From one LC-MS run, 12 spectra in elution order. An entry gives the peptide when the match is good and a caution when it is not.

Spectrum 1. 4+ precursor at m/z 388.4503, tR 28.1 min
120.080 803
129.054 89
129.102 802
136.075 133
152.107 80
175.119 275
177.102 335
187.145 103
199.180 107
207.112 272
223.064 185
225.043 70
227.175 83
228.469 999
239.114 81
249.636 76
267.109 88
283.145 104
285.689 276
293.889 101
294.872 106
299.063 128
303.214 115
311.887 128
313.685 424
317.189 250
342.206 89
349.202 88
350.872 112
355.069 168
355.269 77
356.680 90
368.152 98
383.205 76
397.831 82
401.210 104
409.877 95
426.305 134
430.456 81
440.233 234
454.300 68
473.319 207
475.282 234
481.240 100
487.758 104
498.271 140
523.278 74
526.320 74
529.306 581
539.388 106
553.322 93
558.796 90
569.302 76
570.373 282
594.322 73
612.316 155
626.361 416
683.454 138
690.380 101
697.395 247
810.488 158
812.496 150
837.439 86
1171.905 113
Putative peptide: GFTQAAHFHIHQR selected as M+1
P(correct): 99%
Marked peaks:
y1: 175.119
y3: 440.233
y4: 553.322
y5: 690.380
y6: 837.439
y7²⁺: 487.758
y8²⁺: 523.278
y9²⁺: 558.796
a2: 177.102
imm F: 120.080

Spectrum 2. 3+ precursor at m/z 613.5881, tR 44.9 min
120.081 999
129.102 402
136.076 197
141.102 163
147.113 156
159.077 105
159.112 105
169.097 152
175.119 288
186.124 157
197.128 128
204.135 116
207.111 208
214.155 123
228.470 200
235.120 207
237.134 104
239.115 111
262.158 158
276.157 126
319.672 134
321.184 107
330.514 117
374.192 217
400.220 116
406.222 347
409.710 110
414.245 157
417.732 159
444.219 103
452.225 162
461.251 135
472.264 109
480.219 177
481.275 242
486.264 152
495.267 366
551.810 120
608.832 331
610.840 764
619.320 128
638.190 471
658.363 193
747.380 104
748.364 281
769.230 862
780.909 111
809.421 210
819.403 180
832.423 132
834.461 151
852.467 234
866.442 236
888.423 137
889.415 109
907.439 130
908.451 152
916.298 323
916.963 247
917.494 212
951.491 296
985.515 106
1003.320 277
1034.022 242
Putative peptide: QIVHTGEASFM[Oxidation]CD[Dehydrated]DCGK
P(correct): 20%
Lower-ranked matches: QIVHTGEASFM[Oxidation]CDD[Dehydrated]CGK [20%]
Positional isomers that this scan does not fully resolve.
Marked peaks under the best match:
y1: 147.113
y2: 204.135
y7: 769.230
y8: 916.298
y9: 1003.320
y1-H2O: 129.102
y2-H2O: 186.124
b4-NH3: 461.251
b6-NH3: 619.320
b7-H2O: 747.380
b7-NH3: 748.364
b7-H2O²⁺: 374.192
b8-NH3: 819.403
b8-H2O²⁺: 409.710
a2: 214.155
imm F: 120.081

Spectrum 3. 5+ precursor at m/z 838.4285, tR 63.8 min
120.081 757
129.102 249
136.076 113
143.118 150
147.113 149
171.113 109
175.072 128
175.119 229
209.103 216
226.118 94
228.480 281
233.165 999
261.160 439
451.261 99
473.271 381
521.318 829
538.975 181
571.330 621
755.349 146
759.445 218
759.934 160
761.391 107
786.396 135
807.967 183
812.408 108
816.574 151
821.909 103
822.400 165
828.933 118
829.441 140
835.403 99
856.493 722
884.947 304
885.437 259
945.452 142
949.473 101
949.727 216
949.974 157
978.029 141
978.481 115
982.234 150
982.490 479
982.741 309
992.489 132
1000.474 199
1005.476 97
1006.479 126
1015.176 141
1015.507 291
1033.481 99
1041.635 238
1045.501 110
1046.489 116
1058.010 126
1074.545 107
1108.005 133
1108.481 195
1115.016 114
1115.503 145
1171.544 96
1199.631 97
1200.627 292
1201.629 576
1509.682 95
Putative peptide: FIMGDSSVQDQWKELSHEDLEPPPEHIPPPPRPPKR selected as M+2
P(correct): 60%
Marked peaks:
y1: 175.119
y9: 1041.635
y9²⁺: 521.318
y13²⁺: 759.445
y14²⁺: 807.967
y14³⁺: 538.975
y15²⁺: 856.493
y15³⁺: 571.330
y27³⁺: 1074.545
b2: 261.160
b19-H2O²⁺: 1108.005
b19-NH3²⁺: 1108.481
a2: 233.165
int SS: 175.072
imm F: 120.081

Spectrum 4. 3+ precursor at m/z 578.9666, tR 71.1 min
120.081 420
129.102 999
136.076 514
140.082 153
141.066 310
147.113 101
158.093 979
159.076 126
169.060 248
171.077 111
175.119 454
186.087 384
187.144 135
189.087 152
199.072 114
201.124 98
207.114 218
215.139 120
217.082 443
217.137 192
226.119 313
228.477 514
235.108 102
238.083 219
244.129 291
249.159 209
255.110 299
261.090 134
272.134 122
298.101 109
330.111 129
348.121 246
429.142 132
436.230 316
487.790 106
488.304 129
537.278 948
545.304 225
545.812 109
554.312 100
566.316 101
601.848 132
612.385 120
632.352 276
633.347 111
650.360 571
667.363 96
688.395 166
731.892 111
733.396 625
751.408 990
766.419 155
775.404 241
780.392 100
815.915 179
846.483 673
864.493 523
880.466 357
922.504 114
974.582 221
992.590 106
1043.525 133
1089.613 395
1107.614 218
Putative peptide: no reliable match

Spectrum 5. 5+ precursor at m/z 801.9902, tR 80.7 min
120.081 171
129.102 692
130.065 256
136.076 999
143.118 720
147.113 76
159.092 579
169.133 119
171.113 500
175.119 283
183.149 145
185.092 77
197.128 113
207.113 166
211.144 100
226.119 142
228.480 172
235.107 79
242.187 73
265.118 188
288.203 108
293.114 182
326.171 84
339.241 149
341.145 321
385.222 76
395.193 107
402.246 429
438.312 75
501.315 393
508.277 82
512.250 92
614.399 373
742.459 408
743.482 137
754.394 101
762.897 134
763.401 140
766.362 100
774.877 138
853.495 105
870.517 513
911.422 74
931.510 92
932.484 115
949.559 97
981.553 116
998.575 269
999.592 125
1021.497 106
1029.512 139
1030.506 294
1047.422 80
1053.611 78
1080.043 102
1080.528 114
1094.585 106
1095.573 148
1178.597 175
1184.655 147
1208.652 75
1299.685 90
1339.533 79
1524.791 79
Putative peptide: VAYEGSDSEKGEGAEPLKVPVWEPQDWQQQLVNIR, carrying an aluminium ion in place of three protons (+23.958 Da) at an undetermined site
P(correct): 40%
Marked peaks:
y1: 175.119
y2: 288.203
y3: 402.246
y4: 501.315
y5: 614.399
y6: 742.459
y7: 870.517
y8: 998.575
y9: 1184.655
y10: 1299.685
y12: 1524.791
y12²⁺: 762.897
y16²⁺: 1030.506
y17²⁺: 1080.043
b2: 171.113
y3-NH3: 385.222
y7-NH3: 853.495
y8-NH3: 981.553
y12-NH3²⁺: 754.394
y16-H2O²⁺: 1021.497
a2: 143.118
int VP-CO: 169.133
int PL-CO: 183.149
int VP: 197.128
int AY-CO: 207.113
int PL: 211.144
int PQ: 226.119
int AY: 235.107
int LK: 242.187
int YE-CO: 265.118
int YE: 293.114
int PLK: 339.241
int PQD: 341.145
int PLKV: 438.312
imm Y: 136.076
imm W: 159.092
y12²⁺+i: 763.401

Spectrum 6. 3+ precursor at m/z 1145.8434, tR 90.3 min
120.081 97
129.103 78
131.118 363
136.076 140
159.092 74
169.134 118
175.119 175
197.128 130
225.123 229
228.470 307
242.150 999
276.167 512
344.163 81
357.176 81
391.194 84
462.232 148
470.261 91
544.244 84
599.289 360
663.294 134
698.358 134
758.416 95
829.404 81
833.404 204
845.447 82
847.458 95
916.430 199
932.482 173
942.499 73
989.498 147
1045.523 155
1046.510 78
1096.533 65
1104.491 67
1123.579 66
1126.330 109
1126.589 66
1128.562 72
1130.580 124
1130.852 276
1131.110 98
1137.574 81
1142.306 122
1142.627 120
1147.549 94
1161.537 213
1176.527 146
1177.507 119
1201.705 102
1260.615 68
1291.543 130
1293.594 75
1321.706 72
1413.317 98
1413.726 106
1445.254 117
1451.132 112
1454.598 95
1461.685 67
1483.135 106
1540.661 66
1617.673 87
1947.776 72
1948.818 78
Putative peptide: LQIDPVM[Oxidation]AETLQMSQDYYDMESMVHADTR selected as M+2
P(correct): 90%
Lower-ranked matches: LQIDPVMAETLQM[Oxidation]SQDYYDMESMVHADTR selected as M+2 [5%]
Positional isomers that this scan does not fully resolve.
Marked peaks under the best match:
y1: 175.119
y2: 276.167
y3: 391.194
y4: 462.232
y5: 599.289
y6: 698.358
y7: 829.404
y8: 916.430
y11: 1291.543
y12: 1454.598
y13: 1617.673
y16: 1947.776
b2: 242.150
b4: 470.261
b2-NH3: 225.123
b10-H2O: 1096.533
int PV-CO: 169.134
int PV: 197.128
int PVM[Oxidation]: 344.163
int QID: 357.176
int PVM[Oxidation]AE: 544.244
imm Y: 136.076

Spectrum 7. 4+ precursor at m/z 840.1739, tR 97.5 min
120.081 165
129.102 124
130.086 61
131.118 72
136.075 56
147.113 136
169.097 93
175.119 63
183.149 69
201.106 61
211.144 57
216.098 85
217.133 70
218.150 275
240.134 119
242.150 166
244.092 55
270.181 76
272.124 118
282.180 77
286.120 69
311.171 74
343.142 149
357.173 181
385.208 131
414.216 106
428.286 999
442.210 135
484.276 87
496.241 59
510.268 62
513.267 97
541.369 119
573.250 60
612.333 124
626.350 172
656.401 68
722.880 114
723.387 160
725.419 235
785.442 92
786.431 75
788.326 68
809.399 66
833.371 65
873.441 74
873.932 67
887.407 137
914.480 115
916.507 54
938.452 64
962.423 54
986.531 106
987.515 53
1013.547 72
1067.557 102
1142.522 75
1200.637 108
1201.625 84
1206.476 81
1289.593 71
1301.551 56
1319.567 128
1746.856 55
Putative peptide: IQDVGLVPMGGVMSGAVPAAAAQEAVEEDIPIAK with an aluminium ion in place of three protons (+23.958 Da); the site is not settled
P(correct): 40%
Marked peaks:
y1: 147.113
y2: 218.150
y4: 428.286
y5: 541.369
y6: 656.401
y7: 785.442
y8: 914.480
y9: 1013.547
y17: 1746.856
y17²⁺: 873.932
b2: 242.150
b3: 357.173
b5: 513.267
b6: 626.350
b7: 725.419
b11: 1067.557
y1-H2O: 129.102
y1-NH3: 130.086
b5-NH3: 496.241
int PA: 169.097
int IP-CO: 183.149
int IP: 211.144
int SGA: 216.098
int PAA: 240.134
int QD: 244.092
int VGL: 270.181
int DVG: 272.124
int PIA: 282.180
int PMG: 286.120
int PAAA: 311.171
int PMGG: 343.142
int DVGL: 385.208
int PMGGV: 442.210
int PAAAAQ: 510.268
int PMGGVM: 573.250

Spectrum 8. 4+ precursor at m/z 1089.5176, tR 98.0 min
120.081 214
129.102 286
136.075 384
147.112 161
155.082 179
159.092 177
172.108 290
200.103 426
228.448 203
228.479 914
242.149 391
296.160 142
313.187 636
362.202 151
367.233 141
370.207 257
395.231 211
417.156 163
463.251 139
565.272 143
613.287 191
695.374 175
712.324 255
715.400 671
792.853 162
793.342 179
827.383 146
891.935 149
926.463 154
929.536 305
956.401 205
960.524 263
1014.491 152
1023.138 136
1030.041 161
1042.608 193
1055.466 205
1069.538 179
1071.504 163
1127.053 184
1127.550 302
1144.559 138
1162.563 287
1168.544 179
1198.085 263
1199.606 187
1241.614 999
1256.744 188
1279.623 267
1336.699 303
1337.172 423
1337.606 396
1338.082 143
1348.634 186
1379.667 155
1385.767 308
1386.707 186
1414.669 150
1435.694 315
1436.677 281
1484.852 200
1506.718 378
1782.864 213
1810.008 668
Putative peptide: QALVEFEDVLGACNAVNYAADNQIYIAGHPAFVNYSTSQK plus an aluminium ion in place of three protons (+23.958 Da), site not determined
P(correct): 90%
Marked peaks:
y1: 147.112
y3: 362.202
y4: 463.251
y7: 827.383
y8: 926.463
y10: 1144.559
y11: 1241.614
y13: 1435.694
y14: 1506.718
y16: 1782.864
y16²⁺: 891.935
y19²⁺: 1069.538
y20²⁺: 1127.053
y21²⁺: 1162.563
y22²⁺: 1198.085
y23²⁺: 1279.623
b2: 200.103
b3: 313.187
b8: 956.401
b9: 1055.466
b10: 1168.544
y1-H2O: 129.102
y10-NH3: 1127.550
b3-NH3: 296.160
b4-NH3: 395.231
a2: 172.108
int QI: 242.149
imm F: 120.081
imm Y: 136.075

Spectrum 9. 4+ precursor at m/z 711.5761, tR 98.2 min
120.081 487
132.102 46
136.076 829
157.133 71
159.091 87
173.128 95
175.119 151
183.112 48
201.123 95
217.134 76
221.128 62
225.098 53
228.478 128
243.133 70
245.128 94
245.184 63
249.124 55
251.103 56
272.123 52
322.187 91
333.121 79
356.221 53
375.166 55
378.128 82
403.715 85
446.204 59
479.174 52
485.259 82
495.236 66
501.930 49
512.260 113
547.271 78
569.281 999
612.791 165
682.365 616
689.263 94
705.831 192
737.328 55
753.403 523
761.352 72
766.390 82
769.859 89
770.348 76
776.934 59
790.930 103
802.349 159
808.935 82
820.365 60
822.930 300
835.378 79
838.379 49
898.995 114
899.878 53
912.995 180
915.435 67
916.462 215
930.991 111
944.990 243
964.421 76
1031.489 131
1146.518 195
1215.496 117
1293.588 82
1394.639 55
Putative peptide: SHWDYLLEEMQWMATDFAQERR selected as M+1
P(correct): 99%
Marked peaks:
y1: 175.119
y6²⁺: 403.715
y9²⁺: 547.271
y10²⁺: 612.791
y11²⁺: 705.831
y12²⁺: 769.859
y13²⁺: 835.378
y15²⁺: 964.421
b2: 225.098
b5: 689.263
b6: 802.349
b7: 915.435
y12-NH3²⁺: 761.352
int LLEE: 485.259
imm F: 120.081
imm Y: 136.076
imm W: 159.091

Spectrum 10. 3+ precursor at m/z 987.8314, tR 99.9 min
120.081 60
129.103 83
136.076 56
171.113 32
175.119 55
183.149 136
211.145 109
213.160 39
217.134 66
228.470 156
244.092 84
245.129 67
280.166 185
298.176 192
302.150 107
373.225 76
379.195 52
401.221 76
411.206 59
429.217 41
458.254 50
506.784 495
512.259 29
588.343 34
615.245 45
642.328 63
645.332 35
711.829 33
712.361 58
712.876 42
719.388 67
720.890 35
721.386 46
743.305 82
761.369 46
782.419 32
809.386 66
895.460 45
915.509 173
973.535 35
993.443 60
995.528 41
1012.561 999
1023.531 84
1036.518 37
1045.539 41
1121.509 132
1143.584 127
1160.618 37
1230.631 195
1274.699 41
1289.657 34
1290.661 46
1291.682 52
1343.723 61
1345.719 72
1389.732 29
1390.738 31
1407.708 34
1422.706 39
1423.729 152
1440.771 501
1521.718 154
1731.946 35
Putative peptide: KYSPPS[Phospho]PGVQPFGVPLSMPPVMAAALSR
P(correct): 85%
Lower-ranked matches: KYS[Phospho]PPSPGVQPFGVPLSMPPVMAAALSR [10%]
Positional isomers that this scan does not fully resolve.
Marked peaks under the best match:
y1: 175.119
y6: 588.343
y7: 719.388
y9: 915.509
y9²⁺: 458.254
y10: 1012.561
y10²⁺: 506.784
y12: 1230.631
y13: 1343.723
y14: 1440.771
y14²⁺: 720.890
b3: 379.195
b9: 993.443
b10: 1121.509
b13²⁺: 711.829
b14: 1521.718
b14²⁺: 761.369
y2-NH3: 245.129
y8-NH3²⁺: 401.221
y10-NH3: 995.528
b6-H3PO4: 642.328
b9-H3PO4: 895.460
b10-H3PO4: 1023.531
b10-H3PO4²⁺: 512.259
b14-H3PO4: 1423.729
int PL-CO: 183.149
int PL: 211.145
int PLS-H2O: 280.166
int PLS: 298.176
int PFG: 302.150
int PLSM: 429.217
imm F: 120.081
imm Y: 136.076
y14²⁺+i: 721.386

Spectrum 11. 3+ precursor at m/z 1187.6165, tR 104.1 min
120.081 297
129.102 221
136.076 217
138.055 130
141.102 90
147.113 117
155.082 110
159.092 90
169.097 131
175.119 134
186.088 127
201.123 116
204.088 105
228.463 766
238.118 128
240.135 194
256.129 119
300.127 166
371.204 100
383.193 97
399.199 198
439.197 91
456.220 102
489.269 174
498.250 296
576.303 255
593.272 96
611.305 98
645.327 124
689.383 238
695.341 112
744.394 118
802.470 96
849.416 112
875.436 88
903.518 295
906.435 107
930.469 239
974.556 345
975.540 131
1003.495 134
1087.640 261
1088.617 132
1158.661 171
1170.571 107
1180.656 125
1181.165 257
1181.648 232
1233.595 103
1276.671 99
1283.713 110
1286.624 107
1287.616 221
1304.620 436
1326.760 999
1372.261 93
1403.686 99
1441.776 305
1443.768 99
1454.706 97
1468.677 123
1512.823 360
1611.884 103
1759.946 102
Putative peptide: GQNVGPGPPAQTEAPGTIEFVADPAALATILSGEGVK selected as M+1
P(correct): 99%
Marked peaks:
y1: 147.113
y5: 489.269
y6: 576.303
y7: 689.383
y8: 802.470
y9: 903.518
y10: 974.556
y11: 1087.640
y12: 1158.661
y14: 1326.760
y15: 1441.776
y16: 1512.823
y17: 1611.884
b2: 186.088
b3: 300.127
b4: 399.199
b5: 456.220
b10: 875.436
b11: 1003.495
b13: 1233.595
b14: 1304.620
y1-H2O: 129.102
b5-NH3: 439.197
b7-NH3: 593.272
b14-H2O: 1286.624
b14-NH3: 1287.616
a4: 371.204
int PA-CO: 141.102
int GP: 155.082
int PA: 169.097
int LS: 201.123
int PGT-H2O: 238.118
int PAA: 240.135
int PGT: 256.129
int VADP: 383.193
int PGTIEF: 645.327
imm F: 120.081

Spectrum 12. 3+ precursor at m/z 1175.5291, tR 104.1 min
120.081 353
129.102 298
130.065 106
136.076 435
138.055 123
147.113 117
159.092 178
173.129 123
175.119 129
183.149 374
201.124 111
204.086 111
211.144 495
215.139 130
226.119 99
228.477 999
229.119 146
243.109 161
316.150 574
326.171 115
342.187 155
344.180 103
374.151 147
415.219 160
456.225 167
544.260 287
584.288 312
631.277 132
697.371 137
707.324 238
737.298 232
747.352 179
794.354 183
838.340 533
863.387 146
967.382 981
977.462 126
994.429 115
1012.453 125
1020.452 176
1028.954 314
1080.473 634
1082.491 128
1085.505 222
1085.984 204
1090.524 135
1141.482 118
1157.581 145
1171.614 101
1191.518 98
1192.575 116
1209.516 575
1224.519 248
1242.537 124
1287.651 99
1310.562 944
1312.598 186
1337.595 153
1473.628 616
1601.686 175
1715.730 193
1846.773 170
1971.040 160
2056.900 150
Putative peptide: SDLVEYSSMETILPIM[Oxidation]NQYT[Dehydrated]EIETCVECSAK
P(correct): 15%
Lower-ranked matches: SDLVEYSSMETILPIM[Oxidation]NQYTE[Dehydrated]IETCVECSAK [10%]
Positional isomers that this scan does not fully resolve.
Marked peaks under the best match:
y1: 147.113
y10: 1082.491
y16: 1846.773
y18: 2056.900
y18²⁺: 1028.954
y19²⁺: 1085.505
y21²⁺: 1192.575
b3: 316.150
b4: 415.219
b5: 544.260
b6: 707.324
b7: 794.354
b10: 1141.482
b11: 1242.537
y1-H2O: 129.102
y2-NH3: 201.124
y18-NH3²⁺: 1020.452
b8-H2O: 863.387
b9-H2O: 994.429
b11-H2O: 1224.519
b12-H2O: 1337.595
int T[Dehydrated]EI: 326.171
int ETI: 344.180
imm Y: 136.076

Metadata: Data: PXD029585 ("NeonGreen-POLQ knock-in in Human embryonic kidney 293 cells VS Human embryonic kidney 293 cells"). The material is from Homo sapiens. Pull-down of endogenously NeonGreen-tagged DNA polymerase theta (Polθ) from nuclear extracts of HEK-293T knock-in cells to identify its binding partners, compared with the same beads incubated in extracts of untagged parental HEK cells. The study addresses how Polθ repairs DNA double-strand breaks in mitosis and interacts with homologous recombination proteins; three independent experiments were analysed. Sample conditions: strain: HEK-293T; material: nuclear extract; extract: mNeonGreen-Trap immunoprecipitation. Digested with trypsin. Instrument = Orbitrap Exploris 480; fragmentation = HCD.